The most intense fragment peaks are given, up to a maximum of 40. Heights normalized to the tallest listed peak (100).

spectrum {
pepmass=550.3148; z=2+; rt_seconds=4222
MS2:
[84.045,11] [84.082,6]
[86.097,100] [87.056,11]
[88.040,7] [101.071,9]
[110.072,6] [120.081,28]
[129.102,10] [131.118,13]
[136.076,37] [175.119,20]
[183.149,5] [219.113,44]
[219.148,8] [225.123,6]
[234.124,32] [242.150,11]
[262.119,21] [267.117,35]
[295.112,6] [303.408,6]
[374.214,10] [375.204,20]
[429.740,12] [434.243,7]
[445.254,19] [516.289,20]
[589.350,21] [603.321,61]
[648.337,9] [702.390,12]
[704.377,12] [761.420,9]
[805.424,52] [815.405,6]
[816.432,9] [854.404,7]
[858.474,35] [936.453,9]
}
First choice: IQPLDVC(+71.04)IK
Confidence in the match: 70%
Explained peaks: 434.243 y3; 648.337 y5; 761.420 y6; 858.474 y7; 429.740 y7²⁺; 242.150 b2; 129.102 y1-H2O; 516.289 y4-NH3; 225.123 b2-NH3; 84.045 Q-NH3 immonium; 84.082 K-NH3 immonium; 86.097 L/I immonium; 88.040 D immonium; 101.071 Q immonium

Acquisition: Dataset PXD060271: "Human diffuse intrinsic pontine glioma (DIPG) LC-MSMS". The sample was obtained from Homo sapiens. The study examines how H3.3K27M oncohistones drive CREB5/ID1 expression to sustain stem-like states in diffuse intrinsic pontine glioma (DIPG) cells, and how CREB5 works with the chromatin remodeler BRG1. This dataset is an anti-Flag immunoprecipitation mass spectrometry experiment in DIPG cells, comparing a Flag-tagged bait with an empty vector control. Sample conditions: material: cells; extract: anti-Flag immunoprecipitation. Peptides were produced with trypsin as the protease. The instrument in this experiment was Q Exactive HF; ions were fragmented by HCD.